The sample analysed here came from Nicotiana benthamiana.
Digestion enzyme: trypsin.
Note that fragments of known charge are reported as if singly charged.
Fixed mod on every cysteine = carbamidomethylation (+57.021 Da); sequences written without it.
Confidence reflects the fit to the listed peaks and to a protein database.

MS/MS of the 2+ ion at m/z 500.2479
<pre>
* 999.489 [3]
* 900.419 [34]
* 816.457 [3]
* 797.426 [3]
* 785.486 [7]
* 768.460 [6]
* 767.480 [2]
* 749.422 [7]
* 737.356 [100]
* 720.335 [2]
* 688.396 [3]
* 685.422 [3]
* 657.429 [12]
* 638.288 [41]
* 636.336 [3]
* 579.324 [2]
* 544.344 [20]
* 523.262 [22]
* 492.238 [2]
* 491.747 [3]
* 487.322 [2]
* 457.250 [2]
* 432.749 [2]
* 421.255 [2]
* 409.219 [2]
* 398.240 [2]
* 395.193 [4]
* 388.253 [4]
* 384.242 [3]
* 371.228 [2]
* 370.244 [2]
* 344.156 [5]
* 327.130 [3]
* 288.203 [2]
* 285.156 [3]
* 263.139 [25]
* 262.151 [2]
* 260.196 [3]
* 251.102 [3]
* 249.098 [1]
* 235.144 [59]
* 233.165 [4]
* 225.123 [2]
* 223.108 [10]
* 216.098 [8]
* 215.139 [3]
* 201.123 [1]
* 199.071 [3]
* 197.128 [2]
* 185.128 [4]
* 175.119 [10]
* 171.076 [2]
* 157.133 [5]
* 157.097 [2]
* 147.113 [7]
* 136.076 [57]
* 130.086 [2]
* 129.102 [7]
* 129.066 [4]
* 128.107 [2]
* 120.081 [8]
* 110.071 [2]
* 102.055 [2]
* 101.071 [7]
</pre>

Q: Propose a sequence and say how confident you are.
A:
#1 VYVDNFSR	firm

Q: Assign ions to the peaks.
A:
m/z 175.12: y1+
m/z 262.15: y2+
m/z 409.22: y3+
m/z 523.26: y4+
m/z 638.29: y5+
m/z 737.36: y6+
m/z 900.42: y7+
m/z 263.14: b2+
m/z 720.34: b6-H2O+
m/z 235.14: a2+
m/z 999.49: prec+
m/z 120.08: Imm-F
m/z 136.08: Imm-Y